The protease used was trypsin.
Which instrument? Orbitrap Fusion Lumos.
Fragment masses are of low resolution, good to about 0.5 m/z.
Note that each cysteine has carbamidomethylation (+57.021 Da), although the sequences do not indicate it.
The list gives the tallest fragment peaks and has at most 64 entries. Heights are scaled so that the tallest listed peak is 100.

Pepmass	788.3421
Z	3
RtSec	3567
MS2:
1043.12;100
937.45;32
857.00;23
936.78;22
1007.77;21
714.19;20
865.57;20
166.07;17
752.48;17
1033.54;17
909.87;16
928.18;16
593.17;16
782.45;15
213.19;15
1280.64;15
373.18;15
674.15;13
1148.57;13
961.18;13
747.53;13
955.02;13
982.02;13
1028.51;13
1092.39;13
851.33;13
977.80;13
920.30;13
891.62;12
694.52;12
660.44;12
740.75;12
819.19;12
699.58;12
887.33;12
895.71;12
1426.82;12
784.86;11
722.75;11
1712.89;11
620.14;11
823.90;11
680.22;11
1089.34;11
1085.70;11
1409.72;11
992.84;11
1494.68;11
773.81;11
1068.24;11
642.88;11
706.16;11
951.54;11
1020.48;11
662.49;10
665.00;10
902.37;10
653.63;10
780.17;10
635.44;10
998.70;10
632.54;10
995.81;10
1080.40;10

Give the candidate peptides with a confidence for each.
GGYWESKEKQDWSMCPDIF - 0.99

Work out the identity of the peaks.
y1 166.07, b5 593.17, b6 680.22, y11++ 714.19, y7-H2O 851.33, b14++ 857.00, b8-NH3 920.30, b15++ 936.78, b8 937.45, b17++ 1043.12, y11 1426.82, b12 1494.68, b14 1712.89

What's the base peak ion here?
It is b17++ at m/z 1043.12: the first 17 residues (GGYWESKEKQDWSMCPD), charge 2+.

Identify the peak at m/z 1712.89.
That's b14 at m/z 1712.89, in other words the first 14 residues (GGYWESKEKQDWSM), charge 1+.

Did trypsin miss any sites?
The chain stayed uncut after K7 and K9, which makes 2.

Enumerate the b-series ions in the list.
b5, b6, b8, b12, b14, b15 and b17.